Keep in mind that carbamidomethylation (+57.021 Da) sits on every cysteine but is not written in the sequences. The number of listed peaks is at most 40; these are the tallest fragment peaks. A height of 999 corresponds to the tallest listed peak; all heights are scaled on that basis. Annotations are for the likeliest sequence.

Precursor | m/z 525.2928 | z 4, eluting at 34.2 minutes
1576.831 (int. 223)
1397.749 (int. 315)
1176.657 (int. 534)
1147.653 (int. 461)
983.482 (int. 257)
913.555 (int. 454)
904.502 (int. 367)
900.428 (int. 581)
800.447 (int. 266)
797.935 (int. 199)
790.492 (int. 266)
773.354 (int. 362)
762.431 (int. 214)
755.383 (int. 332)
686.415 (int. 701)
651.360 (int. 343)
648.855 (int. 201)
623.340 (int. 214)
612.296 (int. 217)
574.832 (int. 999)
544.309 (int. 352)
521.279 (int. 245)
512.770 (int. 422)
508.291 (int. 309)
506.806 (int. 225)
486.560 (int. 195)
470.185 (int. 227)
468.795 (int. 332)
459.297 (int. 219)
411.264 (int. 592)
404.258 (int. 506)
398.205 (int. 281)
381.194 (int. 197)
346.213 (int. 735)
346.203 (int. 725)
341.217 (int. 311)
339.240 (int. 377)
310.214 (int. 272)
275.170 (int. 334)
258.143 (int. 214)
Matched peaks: 258.143 y2-NH3; 275.170 y2; 310.214 internal-PLV; 339.240 internal-KPL; 341.217 internal-GGLI; 346.213 y3; 398.205 b4-H2O; 459.297 y4; 512.770 y10-NH3²⁺; 521.279 y10²⁺; 544.309 b5; 623.340 b6-H2O; 651.360 b19³⁺; 686.415 y7; 755.383 b15-NH3²⁺; 800.447 y8-NH3; 904.502 y9; 1176.657 b11-H2O
Assignment: ETGKKPLVFGHSMGGLIAQK
Conf.: highly likely, 90%
Calculated mass: 2097.1405 Da
Precursor mass error: +0.8 ppm
Backbone bonds with an ion: 8 of 19
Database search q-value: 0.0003
Taxon: Caulobacter vibrioides
Observed mass: 2097.142 Da
Order not fixed by the main ion series: E1-K5, P6-G10, S12-M13, G14-L16

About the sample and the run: organism=Caulobacter vibrioides NA1000. Conditions of this sample: strain: NA1000; material: whole cells. The proteins were cleaved with trypsin. Which instrument? timsTOF Pro.